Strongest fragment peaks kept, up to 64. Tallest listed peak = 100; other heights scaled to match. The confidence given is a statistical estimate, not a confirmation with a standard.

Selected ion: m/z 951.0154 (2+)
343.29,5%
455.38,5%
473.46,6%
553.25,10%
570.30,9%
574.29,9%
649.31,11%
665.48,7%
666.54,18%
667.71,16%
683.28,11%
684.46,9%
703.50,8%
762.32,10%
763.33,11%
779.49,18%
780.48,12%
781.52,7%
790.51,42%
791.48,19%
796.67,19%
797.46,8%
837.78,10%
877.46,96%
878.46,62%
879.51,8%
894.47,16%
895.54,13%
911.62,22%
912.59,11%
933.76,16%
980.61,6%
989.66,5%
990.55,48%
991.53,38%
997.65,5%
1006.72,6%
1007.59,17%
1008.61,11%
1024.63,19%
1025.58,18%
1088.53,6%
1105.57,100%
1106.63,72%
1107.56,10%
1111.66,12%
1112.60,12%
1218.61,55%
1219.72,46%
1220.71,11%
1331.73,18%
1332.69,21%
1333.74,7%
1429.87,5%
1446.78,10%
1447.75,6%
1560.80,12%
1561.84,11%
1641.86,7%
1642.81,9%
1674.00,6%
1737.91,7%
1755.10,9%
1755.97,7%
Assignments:
y4: 473.46
b5-17: 553.25
b5: 570.30
y5: 574.29
b6-18: 665.48
y12^2+: 666.54
b6: 683.28
y6: 703.50
b7-17: 779.49
y7: 790.51
y7 isotope: 791.48
y15^2+: 837.78
y8: 877.46
y8 isotope: 878.46
b8-17 or y16^2+: 894.47
b8: 911.62
b8 isotope: 912.59
y9: 990.55
y9 isotope: 991.53
b9-18: 1006.72
b9-17: 1007.59
b9-17 isotope: 1008.61
b9: 1024.63
y10-17: 1088.53
y10: 1105.57
y10 isotope: 1106.63
b10: 1111.66
y11: 1218.61
y11 isotope: 1219.72
y12: 1331.73
y13-17: 1429.87
y13: 1446.78
y13 isotope: 1447.75
y14: 1560.80
y14 isotope: 1561.84
b15: 1641.86
y15: 1674.00
b16-17: 1737.91
Best hit: LNLNDLLDISSETNVLK [0.99]
Molecular formula: C82H141N21O30
Monoisotopic mass: 1900.0153 Da
Precursor error: +0.5 ppm
Cleavages seen: 13 of 16
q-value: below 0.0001
Measured neutral mass: 1900.016 Da
Order not shown by the fragments: L1-N2, N14-V15, L16-K17

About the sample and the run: Organisms in this study: Bathymodiolus thermophilus and Bathymodiolus azoricus. Recorded for this sample: material: gill tissue. The peptides come from proteins digested with trypsin. Fragment masses are of low resolution, good to about 0.5 m/z.